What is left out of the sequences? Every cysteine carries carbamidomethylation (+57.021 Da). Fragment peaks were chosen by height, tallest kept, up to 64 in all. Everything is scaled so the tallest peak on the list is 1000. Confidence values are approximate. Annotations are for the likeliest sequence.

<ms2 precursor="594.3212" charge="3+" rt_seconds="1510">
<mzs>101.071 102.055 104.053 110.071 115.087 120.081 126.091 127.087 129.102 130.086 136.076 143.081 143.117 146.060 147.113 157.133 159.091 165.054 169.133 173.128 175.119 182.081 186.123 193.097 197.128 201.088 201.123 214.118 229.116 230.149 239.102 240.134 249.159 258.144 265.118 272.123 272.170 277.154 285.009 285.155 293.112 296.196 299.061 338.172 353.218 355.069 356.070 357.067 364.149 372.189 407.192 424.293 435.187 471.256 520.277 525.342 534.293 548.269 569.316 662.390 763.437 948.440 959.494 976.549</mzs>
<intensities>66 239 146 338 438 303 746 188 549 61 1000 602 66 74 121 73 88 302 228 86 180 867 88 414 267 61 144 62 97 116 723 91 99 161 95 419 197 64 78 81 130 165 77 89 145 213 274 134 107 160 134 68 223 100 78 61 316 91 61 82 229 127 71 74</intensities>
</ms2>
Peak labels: 182.081 y1+, 239.102 y2+, 338.172 y3+, 534.293 y5+, 662.390 y6+, 763.437 y7+, 976.549 y9+, 143.081 b2+, 272.123 b3+, 435.187 b4+, 548.269 b5+, 115.087 a2+, 407.192 a4+, 520.277 a5+, 296.196 internal PVV, 353.218 internal PVVG, 364.149 internal AEY, 372.189 internal SK[Acetyl]N, 424.293 internal KPVV, 471.256 internal SK[Acetyl]NV, 102.055 imm. E, 126.091 imm. K(ac)-NH3, 136.076 imm. Y, 143.117 imm. K(ac)
Best match: AAEYISK[Acetyl]NVTKPVVGY (prob. 99%)
Modifications: acetylation on K7 | Calculated mass: 1779.9407 Da | Intensity explained: 54% | Bond coverage: 11 of 15 | Protein match: Succinate--CoA ligase [ADP-forming] subunit alpha (sucD, Q9KY55) | Residues: 222-237 | Specificity: one end was not made by the enzyme

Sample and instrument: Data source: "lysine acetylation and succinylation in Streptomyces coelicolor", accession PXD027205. Species of origin: Streptomyces coelicolor. Recorded for this sample: strain: M145; material: mycelium cells; medium: TSB with 50 mM glucose; time: log phase, 2 days. Enzymatic digestion was performed using trypsin. Fragmentation was carried out by HCD, with Q Exactive HF-X as the instrument.